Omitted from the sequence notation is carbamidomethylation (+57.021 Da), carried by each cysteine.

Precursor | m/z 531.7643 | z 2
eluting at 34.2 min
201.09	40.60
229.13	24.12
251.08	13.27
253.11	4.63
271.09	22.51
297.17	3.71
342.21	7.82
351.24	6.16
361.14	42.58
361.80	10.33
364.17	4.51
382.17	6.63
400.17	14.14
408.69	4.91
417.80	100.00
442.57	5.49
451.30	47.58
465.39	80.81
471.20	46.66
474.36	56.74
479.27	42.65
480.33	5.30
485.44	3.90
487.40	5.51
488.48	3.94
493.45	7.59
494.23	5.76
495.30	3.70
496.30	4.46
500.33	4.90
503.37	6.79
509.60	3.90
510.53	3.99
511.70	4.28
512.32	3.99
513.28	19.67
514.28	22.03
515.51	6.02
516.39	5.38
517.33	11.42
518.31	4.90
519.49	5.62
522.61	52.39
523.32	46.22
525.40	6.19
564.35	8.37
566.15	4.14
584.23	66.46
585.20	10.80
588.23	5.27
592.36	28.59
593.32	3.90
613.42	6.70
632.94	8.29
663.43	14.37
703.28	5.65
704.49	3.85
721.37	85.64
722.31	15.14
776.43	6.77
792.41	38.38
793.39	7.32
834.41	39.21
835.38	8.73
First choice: DILHLAEHD (secure, 99%)
Molecular formula: C46H71N13O16 | Precursor error: -0.1 ppm | Matched intensity: 73% | Bond coverage: 7 of 8 | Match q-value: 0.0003 | Observed mass: 1061.514 Da | Cleavage: one end was not made by the enzyme | Order not fixed by the main ion series: H8-D9
Explained peaks: 201.09: a2, 229.13: b2, 253.11: y2-H2O, 271.09: y2, 342.21: b3, 361.14: y6 2+, 382.17: y3-H2O, 400.17: y3, 417.80: y7 2+, 465.39: b8 2+ or y8-H2O 2+, 471.20: y4, 474.36: y8 2+, 479.27: b4, 480.33: b4 13C, 522.61: prec-H2O 2+, 564.35: a5, 584.23: y5, 585.20: y5 13C, 592.36: b5, 593.32: b5 13C, 663.43: b6, 703.28: y6-H2O, 721.37: y6, 722.31: y6 13C, 792.41: b7, 793.39: b7 13C, 834.41: y7, 835.38: y7 13C

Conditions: Sample details: run type: standard; material: synthetic tryptic peptide pool. The instrument in this experiment was Orbitrap Fusion ETD; ions were fragmented by CID. Fragment masses are of low resolution, good to about 0.5 m/z. Sample: chemically synthesised peptides.